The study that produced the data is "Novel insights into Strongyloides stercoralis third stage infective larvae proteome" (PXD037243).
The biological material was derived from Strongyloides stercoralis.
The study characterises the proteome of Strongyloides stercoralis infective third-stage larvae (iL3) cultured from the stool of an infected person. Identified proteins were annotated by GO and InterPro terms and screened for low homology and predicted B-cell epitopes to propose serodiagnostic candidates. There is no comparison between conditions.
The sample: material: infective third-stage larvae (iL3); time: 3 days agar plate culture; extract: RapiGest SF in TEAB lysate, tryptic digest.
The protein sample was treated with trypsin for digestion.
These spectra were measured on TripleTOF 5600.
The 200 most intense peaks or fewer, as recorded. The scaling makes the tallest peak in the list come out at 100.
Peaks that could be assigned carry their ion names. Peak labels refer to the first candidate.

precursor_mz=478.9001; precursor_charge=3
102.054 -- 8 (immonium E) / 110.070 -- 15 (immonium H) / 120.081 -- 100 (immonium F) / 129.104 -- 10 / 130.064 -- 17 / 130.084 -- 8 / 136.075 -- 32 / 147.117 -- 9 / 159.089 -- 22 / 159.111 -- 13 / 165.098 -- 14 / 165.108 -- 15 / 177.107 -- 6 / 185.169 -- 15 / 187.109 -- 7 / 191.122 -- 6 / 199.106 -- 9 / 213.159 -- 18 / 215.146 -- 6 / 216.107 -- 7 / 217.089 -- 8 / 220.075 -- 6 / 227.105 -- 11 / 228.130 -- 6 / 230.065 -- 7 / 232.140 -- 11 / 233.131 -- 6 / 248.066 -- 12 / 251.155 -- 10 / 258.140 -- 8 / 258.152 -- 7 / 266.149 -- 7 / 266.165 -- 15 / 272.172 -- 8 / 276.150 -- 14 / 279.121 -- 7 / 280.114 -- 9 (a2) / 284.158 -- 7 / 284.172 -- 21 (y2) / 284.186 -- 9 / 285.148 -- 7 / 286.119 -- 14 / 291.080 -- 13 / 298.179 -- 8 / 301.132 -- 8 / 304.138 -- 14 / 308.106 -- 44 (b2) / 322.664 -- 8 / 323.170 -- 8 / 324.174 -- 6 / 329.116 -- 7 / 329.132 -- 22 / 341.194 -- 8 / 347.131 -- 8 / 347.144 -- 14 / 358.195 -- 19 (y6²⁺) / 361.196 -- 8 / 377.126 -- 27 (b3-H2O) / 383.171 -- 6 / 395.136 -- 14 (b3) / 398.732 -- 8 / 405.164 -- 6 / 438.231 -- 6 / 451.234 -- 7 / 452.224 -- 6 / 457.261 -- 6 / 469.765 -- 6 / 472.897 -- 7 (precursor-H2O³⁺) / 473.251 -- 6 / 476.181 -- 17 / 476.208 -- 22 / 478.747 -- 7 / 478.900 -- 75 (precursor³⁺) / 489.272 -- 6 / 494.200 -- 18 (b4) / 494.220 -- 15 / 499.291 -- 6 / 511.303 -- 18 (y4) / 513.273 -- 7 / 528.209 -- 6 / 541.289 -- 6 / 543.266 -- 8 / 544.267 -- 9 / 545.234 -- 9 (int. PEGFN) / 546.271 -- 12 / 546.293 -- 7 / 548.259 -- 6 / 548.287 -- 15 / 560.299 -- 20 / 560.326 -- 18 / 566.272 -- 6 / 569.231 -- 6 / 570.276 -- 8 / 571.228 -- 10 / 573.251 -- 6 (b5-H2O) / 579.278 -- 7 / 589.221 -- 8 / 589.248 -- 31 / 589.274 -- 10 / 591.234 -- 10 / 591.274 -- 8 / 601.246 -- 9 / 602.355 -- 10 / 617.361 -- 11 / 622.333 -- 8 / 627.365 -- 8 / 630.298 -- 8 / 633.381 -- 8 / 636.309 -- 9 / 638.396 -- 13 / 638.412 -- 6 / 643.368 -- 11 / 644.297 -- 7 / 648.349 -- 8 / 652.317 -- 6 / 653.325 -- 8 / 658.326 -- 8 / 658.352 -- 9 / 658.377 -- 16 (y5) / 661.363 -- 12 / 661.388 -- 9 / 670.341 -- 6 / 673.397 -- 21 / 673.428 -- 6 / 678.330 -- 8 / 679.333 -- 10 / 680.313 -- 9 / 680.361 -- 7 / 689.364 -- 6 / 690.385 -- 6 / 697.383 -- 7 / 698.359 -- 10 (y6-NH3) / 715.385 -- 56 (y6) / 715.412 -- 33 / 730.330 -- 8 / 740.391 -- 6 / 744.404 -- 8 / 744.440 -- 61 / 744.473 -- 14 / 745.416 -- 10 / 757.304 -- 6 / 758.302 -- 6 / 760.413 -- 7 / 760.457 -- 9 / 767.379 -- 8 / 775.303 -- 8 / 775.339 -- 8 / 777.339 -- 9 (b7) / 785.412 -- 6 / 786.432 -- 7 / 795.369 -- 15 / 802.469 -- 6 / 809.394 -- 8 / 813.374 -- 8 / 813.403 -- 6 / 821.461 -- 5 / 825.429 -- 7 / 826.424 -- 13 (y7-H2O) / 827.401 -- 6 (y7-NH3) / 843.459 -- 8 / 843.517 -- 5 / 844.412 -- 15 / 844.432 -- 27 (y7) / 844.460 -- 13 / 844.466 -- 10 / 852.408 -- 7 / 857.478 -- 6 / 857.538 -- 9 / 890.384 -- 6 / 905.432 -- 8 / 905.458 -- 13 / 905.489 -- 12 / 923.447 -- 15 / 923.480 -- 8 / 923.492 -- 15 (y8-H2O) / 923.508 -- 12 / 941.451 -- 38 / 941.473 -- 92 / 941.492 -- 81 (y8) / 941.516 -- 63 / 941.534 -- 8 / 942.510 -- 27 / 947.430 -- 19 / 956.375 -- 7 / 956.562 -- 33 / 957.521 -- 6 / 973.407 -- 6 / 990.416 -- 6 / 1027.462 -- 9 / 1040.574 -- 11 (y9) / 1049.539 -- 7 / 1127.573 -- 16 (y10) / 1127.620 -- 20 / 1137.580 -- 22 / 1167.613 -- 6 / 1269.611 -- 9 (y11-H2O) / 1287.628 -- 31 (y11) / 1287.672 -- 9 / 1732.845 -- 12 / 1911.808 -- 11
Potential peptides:
1. FC[+57.0215]SVPEGFNLHK - 0.99
Chemical formula: C65H95N17O18S
Calculated mass: 1433.6762 Da
Precursor error: +1.6 ppm
Share of listed intensity explained: 26%
Bonds covered: 9 of 11
Protein: 2-oxoglutarate dehydrogenase, mitochondrial (A0A0K0E926)
Position in protein: 616-627
Protein's organism: Strongyloides stercoralis
Order not shown by the fragments: N9-L10, H11-K12